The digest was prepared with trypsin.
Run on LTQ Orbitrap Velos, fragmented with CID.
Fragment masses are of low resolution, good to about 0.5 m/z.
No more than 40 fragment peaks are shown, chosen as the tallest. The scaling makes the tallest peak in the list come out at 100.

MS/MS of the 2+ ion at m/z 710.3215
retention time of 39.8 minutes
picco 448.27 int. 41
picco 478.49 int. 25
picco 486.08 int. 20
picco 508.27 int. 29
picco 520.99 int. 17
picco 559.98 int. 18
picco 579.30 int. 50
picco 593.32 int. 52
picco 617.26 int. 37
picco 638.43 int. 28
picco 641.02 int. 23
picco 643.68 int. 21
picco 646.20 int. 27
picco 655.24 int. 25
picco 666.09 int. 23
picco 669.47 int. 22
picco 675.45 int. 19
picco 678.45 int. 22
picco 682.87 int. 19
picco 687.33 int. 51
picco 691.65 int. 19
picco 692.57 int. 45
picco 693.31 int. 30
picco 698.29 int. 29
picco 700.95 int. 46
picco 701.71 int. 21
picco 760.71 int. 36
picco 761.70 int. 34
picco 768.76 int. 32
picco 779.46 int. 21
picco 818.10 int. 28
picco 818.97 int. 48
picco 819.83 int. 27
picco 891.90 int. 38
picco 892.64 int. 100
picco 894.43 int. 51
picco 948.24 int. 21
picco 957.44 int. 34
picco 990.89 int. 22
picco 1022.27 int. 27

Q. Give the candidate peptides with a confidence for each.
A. YAYQDSLAM[+15.9949]WR
Chance of being right: 0.99

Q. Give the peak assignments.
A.
| m/z | ion |
|---|---|
| 508.27 | y3 or b4-H2O |
| 579.30 | y4 |
| 593.32 | y9 2+ |
| 692.57 | y5 |
| 779.46 | y6 |
| 894.43 | y7 |

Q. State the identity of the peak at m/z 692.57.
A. m/z: 692.57 | Ion: y5 | Description: the last 5 residues (LAMWR), charge 1+

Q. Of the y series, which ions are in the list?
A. y4, y5, y6, y7 and y9.